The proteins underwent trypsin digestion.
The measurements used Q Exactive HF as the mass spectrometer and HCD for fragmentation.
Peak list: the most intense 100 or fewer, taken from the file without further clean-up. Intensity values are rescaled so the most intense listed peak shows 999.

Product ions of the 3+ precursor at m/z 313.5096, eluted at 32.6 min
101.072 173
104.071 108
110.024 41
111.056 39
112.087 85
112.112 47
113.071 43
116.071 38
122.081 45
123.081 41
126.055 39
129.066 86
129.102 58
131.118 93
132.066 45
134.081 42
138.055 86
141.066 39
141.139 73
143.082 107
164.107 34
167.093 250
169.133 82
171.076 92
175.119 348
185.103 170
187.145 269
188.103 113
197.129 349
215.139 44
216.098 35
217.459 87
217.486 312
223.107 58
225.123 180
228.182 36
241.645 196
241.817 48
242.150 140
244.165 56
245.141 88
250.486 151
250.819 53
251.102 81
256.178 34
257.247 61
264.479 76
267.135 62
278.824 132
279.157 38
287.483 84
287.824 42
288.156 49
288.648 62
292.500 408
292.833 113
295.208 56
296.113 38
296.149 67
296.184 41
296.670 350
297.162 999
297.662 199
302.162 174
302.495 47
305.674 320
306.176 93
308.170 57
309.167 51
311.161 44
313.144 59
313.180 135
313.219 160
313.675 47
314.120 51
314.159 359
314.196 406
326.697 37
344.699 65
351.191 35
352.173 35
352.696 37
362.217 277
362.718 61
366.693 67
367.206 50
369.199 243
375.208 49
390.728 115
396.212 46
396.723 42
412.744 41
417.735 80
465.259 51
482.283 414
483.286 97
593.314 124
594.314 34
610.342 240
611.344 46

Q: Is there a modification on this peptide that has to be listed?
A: Yes. Modification list: carbamidomethylation on H6.

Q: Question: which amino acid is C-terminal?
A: R = arginine.

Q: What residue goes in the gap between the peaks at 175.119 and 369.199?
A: Difference 194.080, in line with histidine (H) with carbamidomethylation (residue mass 194.080).

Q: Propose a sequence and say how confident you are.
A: NTLQLH[+57.0215]R (probable)

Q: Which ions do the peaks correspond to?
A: 175.119 [y(1)], 369.199 [y(2)], 185.103 [y(2) 2+], 482.283 [y(3)], 241.645 [y(3) 2+], 610.342 [y(4)], 305.674 [y(4) 2+], 362.217 [y(5) 2+], 412.744 [y(6) 2+], 216.098 [b(2)], 351.191 [y(2)-H2O], 352.173 [y(2)-NH3], 465.259 [y(3)-NH3], 593.314 [y(4)-NH3], 297.162 [y(4)-NH3 2+], 188.103 [a(2)], 101.072 [imm(Q)], 112.087 [imm(R-NH3)], 297.662 [y(4)-NH3 2+ isotope], 306.176 [y(4) 2+ isotope], 362.718 [y(5) 2+ isotope], 483.286 [y(3) isotope], 594.314 [y(4)-NH3 isotope], 611.344 [y(4) isotope]

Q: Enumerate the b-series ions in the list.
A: b2.

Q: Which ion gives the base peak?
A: m/z 297.162: y(4)-NH3 2+, the last 4 residues (QLHR), charge 2+ after loss of ammonia.

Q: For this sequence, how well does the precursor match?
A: The calculated value is m/z 313.5104, and the resulting error is -2.5 ppm.